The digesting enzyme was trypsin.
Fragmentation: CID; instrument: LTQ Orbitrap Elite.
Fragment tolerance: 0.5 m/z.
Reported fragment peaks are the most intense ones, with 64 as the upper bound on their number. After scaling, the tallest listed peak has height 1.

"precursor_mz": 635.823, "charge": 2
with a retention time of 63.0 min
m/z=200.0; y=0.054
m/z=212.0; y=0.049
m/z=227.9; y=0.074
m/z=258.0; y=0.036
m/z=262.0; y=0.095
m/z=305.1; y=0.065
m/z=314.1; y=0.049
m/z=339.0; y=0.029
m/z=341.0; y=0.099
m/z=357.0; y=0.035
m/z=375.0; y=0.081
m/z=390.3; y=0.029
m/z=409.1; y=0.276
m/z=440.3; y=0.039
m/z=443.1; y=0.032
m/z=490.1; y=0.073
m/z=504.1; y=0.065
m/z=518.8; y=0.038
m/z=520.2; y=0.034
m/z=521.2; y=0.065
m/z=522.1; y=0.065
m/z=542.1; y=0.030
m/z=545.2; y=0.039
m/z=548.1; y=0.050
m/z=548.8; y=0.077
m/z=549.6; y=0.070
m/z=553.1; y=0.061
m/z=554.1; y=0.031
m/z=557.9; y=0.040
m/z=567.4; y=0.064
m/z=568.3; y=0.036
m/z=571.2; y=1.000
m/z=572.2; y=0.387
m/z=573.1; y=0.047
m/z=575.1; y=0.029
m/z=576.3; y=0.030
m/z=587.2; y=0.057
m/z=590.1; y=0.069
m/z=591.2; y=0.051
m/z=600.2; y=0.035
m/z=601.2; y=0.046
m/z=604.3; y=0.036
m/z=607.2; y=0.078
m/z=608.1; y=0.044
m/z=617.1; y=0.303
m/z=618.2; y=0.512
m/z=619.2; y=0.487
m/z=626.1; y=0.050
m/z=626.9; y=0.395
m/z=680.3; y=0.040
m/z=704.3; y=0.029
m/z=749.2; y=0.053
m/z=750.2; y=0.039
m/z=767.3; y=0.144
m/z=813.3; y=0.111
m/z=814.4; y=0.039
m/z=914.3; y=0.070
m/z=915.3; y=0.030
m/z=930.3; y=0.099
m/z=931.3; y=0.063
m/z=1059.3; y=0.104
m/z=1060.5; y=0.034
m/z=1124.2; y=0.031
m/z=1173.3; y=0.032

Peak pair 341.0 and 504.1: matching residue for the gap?
The gap comes to 163.1. The residue that fits is tyrosine (Y), residue mass 163.1.

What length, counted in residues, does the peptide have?
10 residues.

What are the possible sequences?
PNEYSIYKEK, 99%

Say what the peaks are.
680.3: y5; 767.3: y6; 930.3: y7; 1059.3: y8; 587.2: y9++; 212.0: b2; 341.0: b3; 504.1: b4; 704.3: b6; 258.0: y2-H2O; 749.2: y6-H2O; 375.0: y6-H2O++; 626.9: prec-H2O++; 931.3: y7 iso1; 1060.5: y8 iso1

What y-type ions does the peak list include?
y5, y6, y7, y8 and y9.